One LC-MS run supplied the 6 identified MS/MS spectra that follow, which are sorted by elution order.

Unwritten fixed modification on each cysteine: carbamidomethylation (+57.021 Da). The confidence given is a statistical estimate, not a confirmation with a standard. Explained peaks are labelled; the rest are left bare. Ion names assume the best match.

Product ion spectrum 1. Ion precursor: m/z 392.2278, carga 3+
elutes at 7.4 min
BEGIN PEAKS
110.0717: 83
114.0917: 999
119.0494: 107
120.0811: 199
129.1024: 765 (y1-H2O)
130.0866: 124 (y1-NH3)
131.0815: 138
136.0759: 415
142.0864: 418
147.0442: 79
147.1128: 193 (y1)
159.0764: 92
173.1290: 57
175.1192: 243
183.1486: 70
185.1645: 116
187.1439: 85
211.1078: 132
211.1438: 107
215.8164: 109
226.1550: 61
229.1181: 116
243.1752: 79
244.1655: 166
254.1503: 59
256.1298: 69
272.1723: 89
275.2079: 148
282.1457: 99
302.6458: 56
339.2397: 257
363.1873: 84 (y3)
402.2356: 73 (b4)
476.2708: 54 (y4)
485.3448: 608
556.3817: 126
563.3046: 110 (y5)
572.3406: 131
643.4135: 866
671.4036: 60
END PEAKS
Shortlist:
1. SKVSPLSLSEK - 90%
Protein: Small ribosomal subunit protein uS14c (rps14, B3TN49)
Residues whose order the peaks leave open: S1-S4, P5-L6, S9-E10

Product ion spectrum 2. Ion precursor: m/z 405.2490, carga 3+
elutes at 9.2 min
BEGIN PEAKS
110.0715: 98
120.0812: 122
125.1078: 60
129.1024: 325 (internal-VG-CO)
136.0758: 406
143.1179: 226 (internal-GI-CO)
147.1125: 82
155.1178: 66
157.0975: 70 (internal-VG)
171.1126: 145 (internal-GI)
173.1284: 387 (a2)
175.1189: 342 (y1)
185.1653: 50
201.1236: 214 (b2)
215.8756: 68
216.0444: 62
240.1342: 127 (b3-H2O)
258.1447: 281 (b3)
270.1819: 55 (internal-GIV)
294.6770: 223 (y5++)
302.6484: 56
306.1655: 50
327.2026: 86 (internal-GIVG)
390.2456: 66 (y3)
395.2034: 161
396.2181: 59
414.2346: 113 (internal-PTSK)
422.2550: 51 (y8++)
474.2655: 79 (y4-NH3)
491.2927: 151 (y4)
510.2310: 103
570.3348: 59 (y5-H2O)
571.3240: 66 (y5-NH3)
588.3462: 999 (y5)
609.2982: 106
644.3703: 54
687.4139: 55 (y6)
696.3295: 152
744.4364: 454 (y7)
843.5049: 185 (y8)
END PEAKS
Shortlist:
1. LSGIVGVPTSKR - 99%
Protein: ribose-5-phosphate isomerase (LOC100840549, I1H368)
Residues whose order the peaks leave open: L1-S2, S10-K11

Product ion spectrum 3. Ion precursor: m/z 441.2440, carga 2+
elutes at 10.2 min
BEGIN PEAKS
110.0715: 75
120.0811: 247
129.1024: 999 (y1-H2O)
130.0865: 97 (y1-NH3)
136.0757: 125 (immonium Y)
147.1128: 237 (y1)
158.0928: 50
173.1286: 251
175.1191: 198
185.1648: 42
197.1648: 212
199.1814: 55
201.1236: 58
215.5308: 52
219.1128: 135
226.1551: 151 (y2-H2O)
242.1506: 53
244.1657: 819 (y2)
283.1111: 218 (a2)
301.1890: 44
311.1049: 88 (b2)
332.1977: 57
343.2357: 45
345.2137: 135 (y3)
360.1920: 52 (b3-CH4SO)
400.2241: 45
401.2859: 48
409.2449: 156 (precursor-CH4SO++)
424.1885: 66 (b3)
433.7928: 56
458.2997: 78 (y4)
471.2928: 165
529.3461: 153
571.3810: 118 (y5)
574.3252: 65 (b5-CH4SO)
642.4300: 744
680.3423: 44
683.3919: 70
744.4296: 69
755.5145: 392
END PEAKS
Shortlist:
1. M(ox)YILTPK - 99%
Protein: Alpha-galactosidase (LOC100831756, I1I514)
Residues whose order the peaks leave open: M1-Y2

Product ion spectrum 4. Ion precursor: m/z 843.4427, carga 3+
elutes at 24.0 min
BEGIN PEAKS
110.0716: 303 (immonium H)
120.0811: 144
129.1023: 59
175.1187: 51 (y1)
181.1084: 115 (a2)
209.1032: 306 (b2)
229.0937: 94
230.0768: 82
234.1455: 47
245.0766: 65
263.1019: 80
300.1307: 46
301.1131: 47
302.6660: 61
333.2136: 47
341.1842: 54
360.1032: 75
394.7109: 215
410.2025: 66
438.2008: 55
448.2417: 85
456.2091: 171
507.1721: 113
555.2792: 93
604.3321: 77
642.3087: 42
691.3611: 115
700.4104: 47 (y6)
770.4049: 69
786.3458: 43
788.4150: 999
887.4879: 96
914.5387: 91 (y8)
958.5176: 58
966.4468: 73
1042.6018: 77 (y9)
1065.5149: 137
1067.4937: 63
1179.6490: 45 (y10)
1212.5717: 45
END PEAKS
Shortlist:
1. HAGGPWELGLTETHQTLIQNGLR - 90%
Protein: glutamate synthase (ferredoxin) (LOC100827937, I1GRK9)
Residues whose order the peaks leave open: H1-A2, G3-T13, T16-L17, I18-L22
Further peaks fit a co-eluting peptide: NNAGFPHNIVFDEDAVPSGVDVSK (3+), giving b2 229.0937, y2 234.1455, b3 300.1307, y3 333.2136, y4 448.2417, y6 604.3321, y7 691.3611, y8 788.4150, y9 887.4879, y10 958.5176

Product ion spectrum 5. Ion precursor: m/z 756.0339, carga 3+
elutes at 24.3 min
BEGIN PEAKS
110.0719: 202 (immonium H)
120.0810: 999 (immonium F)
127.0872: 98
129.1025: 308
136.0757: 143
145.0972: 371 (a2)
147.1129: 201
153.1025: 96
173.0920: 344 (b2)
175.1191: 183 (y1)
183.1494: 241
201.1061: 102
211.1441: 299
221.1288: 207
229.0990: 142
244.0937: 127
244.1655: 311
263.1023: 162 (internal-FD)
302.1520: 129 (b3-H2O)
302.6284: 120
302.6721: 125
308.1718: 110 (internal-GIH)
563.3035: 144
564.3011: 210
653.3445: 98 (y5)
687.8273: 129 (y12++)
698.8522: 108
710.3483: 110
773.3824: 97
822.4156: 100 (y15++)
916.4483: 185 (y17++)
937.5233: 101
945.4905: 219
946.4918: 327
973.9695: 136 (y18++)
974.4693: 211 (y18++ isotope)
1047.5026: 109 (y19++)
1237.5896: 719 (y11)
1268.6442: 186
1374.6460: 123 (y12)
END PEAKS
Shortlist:
1. ATFDSTVGIHPSAAEEFVTMR - 90%
Protein: Glutathione reductase (LOC100823986, I1IDS6)
Residues whose order the peaks leave open: A1-T2, S5-T6, V7-I9, P11-E16, F17-M20

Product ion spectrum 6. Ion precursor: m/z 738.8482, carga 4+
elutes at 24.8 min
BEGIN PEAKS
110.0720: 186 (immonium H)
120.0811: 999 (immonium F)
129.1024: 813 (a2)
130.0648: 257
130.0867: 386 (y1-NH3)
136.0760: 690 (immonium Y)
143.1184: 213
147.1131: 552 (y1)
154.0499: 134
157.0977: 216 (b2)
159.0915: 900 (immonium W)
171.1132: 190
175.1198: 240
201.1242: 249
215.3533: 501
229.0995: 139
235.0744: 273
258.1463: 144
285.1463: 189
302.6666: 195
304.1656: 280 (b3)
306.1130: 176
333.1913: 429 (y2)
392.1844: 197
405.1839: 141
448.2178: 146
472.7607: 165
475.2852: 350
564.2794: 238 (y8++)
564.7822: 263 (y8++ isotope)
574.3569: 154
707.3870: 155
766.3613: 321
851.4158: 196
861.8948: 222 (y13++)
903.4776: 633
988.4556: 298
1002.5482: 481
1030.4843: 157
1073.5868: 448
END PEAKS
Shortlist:
1. VGFVFREHGNSPGYYDGRYWTMWK - 90%
Protein: Ribulose bisphosphate carboxylase small subunit, chloroplastic (LOC100845819, I1I3X4)
Residues whose order the peaks leave open: V1-G2, V4-S11, P12-D16, G17-M22

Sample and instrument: The biological material was derived from Brachypodium distachyon. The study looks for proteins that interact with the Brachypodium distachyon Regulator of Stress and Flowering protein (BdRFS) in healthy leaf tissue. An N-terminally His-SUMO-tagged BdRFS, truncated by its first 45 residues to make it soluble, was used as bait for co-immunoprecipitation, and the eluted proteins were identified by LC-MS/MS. Sample details: material: leaf; health: healthy; extract: co-immunoprecipitation eluate, in-gel trypsin digest. Proteins were digested with trypsin. Fragmentation was carried out by HCD, with Q Exactive HF as the instrument.